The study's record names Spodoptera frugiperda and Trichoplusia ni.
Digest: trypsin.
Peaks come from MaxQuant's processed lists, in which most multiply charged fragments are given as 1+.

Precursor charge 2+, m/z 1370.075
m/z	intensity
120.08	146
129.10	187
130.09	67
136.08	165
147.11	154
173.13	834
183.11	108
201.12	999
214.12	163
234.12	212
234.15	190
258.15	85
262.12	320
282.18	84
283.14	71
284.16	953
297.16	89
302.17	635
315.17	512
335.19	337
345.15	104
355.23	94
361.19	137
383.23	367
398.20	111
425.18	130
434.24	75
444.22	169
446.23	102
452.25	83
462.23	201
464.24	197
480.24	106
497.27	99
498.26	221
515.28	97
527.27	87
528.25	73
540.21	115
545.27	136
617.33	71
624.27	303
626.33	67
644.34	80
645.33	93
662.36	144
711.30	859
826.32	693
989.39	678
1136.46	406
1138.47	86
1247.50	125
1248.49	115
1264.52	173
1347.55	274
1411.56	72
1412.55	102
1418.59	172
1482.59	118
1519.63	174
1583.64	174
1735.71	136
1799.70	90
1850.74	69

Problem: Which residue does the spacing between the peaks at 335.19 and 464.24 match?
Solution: Delta = 129.05; match: glutamate (E) (residue mass 129.04).

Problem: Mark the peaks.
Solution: {"imm. F": 120.08, "y1-H2O": 129.10, "y1-NH3": 130.09, "imm. Y": 136.08, "y1": 147.11, "a2": 173.13, "b2-H2O": 183.11, "b2": 201.12, "internal VN": 214.12, "internal NF-CO": 234.12, "y2": 234.15, "internal NF": 262.12, "b3-H2O": 284.16, "internal TVN-H2O": 297.16, "b3": 302.17, "internal TVN": 315.17, "y3": 335.19, "internal VNF": 361.19, "b4-H2O": 383.23, "internal NFY": 425.18, "y4-H2O": 446.23, "internal TVNF": 462.23, "y4": 464.24, "b5-H2O": 497.27, "b5-NH3": 498.26, "b5": 515.28, "internal NFYD": 540.21, "y5": 624.27, "b6-H2O": 644.34, "b6-NH3": 645.33, "b6": 662.36, "y6": 711.30, "y7": 826.32, "y8": 989.39, "y9": 1136.46, "y10-NH3": 1247.50, "y10": 1264.52, "y11-CH4SO": 1347.55, "y12-CH4SO": 1418.59, "y12": 1482.59, "y13-CH4SO": 1519.63, "y13": 1583.64, "y15-CH4SO": 1735.71, "y15": 1799.70, "y16-CH4SO": 1850.74}

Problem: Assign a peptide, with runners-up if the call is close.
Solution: TVTVNFYDSETAM[+15.9949]QFYDSC[+57.0215]ETSK (prob. 0.99)

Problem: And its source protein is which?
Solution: E3 SUMO-protein ligase RanBP2 (LOC118263103, A0A9R0EG43, Spodoptera frugiperda), residues 2929 to 2951 (shared; other genes: 1).

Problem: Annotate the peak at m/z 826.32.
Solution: m/z 826.32: y7, the last 7 residues (DSCETSK), charge 1+.

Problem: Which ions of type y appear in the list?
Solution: y1, y2, y3, y4, y5, y6, y7, y8, y9, y10, y12, y13 and y15.

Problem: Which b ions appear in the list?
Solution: b2, b3, b5 and b6.